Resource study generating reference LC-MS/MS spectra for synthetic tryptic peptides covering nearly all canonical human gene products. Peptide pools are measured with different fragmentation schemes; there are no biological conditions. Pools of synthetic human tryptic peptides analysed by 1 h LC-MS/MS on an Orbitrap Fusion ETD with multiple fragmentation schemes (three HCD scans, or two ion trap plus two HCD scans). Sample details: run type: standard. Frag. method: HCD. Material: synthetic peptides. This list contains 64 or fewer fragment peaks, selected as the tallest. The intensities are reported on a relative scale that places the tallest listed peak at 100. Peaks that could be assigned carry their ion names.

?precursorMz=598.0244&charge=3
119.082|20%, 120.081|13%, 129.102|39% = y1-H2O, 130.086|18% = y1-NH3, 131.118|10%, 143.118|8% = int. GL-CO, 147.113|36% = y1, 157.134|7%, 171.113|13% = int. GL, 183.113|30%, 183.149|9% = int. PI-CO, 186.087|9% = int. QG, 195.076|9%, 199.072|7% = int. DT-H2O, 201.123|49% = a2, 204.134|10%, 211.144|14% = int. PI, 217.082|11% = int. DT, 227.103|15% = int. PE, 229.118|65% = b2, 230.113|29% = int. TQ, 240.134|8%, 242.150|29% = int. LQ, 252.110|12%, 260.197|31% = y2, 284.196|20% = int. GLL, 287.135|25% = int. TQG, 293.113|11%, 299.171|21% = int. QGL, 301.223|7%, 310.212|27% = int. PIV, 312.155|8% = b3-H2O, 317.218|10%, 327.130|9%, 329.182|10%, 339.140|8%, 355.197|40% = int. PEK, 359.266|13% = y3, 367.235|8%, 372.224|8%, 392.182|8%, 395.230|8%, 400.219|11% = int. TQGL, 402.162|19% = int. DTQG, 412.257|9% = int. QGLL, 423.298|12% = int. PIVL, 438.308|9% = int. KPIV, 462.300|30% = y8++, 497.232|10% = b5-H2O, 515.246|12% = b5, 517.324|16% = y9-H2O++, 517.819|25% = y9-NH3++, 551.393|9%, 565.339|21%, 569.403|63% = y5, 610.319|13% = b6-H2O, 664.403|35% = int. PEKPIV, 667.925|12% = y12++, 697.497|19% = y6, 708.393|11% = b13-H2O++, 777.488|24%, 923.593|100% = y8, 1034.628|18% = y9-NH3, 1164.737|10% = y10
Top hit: LDTQGLLQPEKPIVLK - 0.99
Modifications: none; Molecular formula: C82H142N20O24; Calculated monoisotopic mass: 1791.0506 Da; Error: +0.4 ppm; Share of listed intensity explained: 79%; Cleavages seen: 10 of 15; Precursor neutral mass: 1791.051 Da; Order not shown by the fragments: L1-D2, T3-Q4, L7-Q8, P9-E10, P12-I13